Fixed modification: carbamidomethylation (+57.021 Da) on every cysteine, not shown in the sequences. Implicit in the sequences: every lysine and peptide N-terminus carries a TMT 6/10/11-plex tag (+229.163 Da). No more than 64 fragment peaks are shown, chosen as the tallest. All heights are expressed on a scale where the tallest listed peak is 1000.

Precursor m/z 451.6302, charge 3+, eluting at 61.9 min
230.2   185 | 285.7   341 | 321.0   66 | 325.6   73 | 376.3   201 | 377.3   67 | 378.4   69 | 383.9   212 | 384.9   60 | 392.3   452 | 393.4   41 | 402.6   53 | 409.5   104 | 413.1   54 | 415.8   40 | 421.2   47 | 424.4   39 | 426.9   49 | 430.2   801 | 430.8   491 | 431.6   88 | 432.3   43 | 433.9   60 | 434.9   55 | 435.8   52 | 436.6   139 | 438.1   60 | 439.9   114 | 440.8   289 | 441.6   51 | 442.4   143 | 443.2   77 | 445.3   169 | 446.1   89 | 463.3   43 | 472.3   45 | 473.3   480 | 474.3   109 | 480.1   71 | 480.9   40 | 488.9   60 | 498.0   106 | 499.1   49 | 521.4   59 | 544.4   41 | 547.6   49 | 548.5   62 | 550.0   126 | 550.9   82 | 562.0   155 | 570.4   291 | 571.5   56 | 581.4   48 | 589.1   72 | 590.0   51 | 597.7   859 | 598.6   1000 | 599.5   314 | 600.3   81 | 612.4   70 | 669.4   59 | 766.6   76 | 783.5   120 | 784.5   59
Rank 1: RVIANPPK
Conf.: very high, 99%
Close rivals: nothing close
Mods: only the fixed ones | Molecular formula: C56[13C]8H111N15[15N]2O14 | Calculated mass: 1351.8705 Da | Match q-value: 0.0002 | Species: Homo sapiens | Measured neutral mass: 1351.869 Da
Fragment assignments:
y2 473.3
b5++ 392.3
y3++ 285.7
y3 570.4
b6++ 440.8
y1 376.3
b5 783.5
y2 iso1 474.3
y5++ 378.4
y1 iso1 377.3
b4 669.4
b5 iso1 784.5
y3 iso1 571.5
b3-NH3 581.4

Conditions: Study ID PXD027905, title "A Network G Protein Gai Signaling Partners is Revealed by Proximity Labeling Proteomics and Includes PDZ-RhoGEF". The sample material stems from Homo sapiens. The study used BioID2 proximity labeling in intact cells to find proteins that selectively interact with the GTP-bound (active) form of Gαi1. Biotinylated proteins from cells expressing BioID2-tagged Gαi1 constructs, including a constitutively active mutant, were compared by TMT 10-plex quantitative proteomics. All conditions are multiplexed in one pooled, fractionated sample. Protease used: trypsin. Run on Orbitrap Fusion, fragmented with CID. Low-resolution MS/MS; allow 0.5 m/z on fragment masses.